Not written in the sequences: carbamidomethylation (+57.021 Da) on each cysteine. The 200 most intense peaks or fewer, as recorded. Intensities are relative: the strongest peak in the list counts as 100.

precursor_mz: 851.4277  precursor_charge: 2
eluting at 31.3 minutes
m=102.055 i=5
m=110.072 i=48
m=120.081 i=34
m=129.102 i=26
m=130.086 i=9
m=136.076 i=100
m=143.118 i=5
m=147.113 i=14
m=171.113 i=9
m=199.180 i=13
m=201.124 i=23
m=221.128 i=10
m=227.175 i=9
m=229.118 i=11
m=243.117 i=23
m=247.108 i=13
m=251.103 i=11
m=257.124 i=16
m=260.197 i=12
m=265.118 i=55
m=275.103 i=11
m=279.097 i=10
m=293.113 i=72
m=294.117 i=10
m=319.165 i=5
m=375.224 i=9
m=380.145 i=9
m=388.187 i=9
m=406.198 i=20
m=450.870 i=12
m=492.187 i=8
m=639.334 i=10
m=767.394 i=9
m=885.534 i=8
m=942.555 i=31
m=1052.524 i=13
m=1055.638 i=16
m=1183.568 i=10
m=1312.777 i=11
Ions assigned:
a1: 102.055
y1-H2O: 129.102
y1-NH3: 130.086
immonium Y: 136.076
int. GL-CO: 143.118
y1: 147.113
int. GL: 171.113
int. LI-CO: 199.180
int. LD-CO: 201.124
int. LI: 227.175
int. LD: 229.118
int. YD-CO: 251.103
y2: 260.197
a2: 265.118
b2-H2O: 275.103
int. YD: 279.097
b2: 293.113
b2 isotope: 294.117
y3: 375.224
int. TYD: 380.145
b3-H2O: 388.187
b3: 406.198
y5: 639.334
y7: 767.394
y10: 1052.524
y11: 1183.568
Best candidate: EYLIMGLDGATYDLK
Reliability: secure
Alternatives: none in contention
PTMs: none; Calculated mass: 1700.8331 Da; Error: +4.5 ppm; Matched intensity: 68%; Bonds covered: 9 of 14; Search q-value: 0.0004; Protein: C4a anaphylatoxin (LOC100059239, A0A9L0R7H5); Protein positions: 1682-1696; Protein's organism: Equus caballus; Order not fixed by the main ion series: E1-Y2, G6-D8, G9-A10, T11-Y12

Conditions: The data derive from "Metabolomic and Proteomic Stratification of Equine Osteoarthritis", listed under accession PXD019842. Sample source (organism): Equus caballus. Experimental condition: material: synovial fluid; extract: ProteoMiner depleted. Cleavage enzyme: trypsin. Measurements were performed with Q Exactive as the instrument.